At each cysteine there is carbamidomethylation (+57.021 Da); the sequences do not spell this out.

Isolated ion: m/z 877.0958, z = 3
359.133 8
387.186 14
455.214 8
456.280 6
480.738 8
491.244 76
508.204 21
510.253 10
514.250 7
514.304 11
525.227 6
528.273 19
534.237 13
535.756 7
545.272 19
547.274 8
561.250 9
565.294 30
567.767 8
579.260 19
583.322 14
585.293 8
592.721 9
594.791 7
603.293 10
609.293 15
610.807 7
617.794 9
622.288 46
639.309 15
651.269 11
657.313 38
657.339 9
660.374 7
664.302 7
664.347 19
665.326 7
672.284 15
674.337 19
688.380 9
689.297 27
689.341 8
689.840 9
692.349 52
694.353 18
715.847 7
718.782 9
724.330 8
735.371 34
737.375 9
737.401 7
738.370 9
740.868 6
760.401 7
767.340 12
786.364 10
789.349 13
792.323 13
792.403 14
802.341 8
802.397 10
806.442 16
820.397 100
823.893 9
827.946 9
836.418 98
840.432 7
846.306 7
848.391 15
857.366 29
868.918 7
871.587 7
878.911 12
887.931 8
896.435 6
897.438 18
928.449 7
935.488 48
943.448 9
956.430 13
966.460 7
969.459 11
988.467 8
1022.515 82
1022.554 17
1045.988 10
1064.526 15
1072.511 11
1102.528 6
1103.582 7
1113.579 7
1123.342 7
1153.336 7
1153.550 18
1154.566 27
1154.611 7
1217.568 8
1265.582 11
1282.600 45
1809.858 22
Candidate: FCASLLQPSETLEMSVTLMSQEK, 0.99
PTMs: only the fixed ones | Molecular formula: C112H185N27O39S3 | Calculated monoisotopic mass: 2628.2485 Da | Mass error: +6.5 ppm | Bonds covered: 11 of 22 | Neutral mass: 2628.266 Da | Stretches of unproven order: F1-L5, P8-L12, S20-K23
Fragment annotation: 387.186 is y(3)-17, 491.244 is y(4), 561.250 is b(5)-18, 579.260 is b(5), 622.288 is y(5), 657.313 is int. PSETLE, 664.347 is a(6), 674.337 is b(6)-18, 689.341 is y(12)-18^2+, 689.840 is y(12)-17^2+, 692.349 is b(6), 735.371 is y(6), 792.403 is a(7), 802.397 is b(7)-18, 820.397 is b(7), 836.418 is y(7), 848.391 is y(15)-17^2+, 896.435 is y(16)-18^2+, 935.488 is y(8), 969.459 is y(17)^2+, 1022.515 is y(9), 1153.550 is y(10), 1217.568 is b(11)-17, 1265.582 is y(11)-17, 1282.600 is y(11), 1809.858 is y(16)

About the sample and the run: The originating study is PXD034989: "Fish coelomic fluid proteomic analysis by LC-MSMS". Enzyme used for proteolysis: trypsin. The experiment used timsTOF Pro as its mass spectrometer.